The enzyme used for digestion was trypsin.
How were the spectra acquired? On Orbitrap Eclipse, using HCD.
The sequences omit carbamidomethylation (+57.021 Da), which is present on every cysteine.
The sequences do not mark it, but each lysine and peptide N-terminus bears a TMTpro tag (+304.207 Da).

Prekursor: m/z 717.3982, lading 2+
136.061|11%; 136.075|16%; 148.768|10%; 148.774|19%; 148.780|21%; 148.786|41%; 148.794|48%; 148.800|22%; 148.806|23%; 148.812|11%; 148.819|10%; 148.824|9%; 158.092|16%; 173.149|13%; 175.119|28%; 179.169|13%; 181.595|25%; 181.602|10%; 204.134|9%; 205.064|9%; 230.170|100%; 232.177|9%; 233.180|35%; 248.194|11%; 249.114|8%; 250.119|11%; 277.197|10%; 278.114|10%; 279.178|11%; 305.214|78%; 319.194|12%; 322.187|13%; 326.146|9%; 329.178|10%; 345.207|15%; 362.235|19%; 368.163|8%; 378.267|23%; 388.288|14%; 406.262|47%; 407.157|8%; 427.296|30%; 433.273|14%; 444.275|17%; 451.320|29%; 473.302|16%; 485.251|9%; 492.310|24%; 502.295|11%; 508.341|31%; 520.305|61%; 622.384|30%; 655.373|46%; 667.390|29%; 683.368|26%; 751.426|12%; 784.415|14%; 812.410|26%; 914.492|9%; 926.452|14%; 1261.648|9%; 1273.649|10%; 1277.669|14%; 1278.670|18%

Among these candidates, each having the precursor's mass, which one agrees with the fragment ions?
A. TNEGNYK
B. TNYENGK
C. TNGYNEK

B - TNYENGK. Counting the matched b and y ions gives 4 for A, 10 for B and 4 for C.

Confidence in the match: 99%
Explained peaks: 136.075 -> immonium Y, 305.214 -> intact tag, 378.267 -> a1, 406.262 -> b1, 407.157 -> internal NYE, 451.320 -> y1, 492.310 -> a2, 502.295 -> b2-H2O, 508.341 -> y2, 520.305 -> b2, 622.384 -> y3, 655.373 -> a3, 683.368 -> b3, 751.426 -> y4, 784.415 -> a4, 812.410 -> b4, 914.492 -> y5, 926.452 -> b5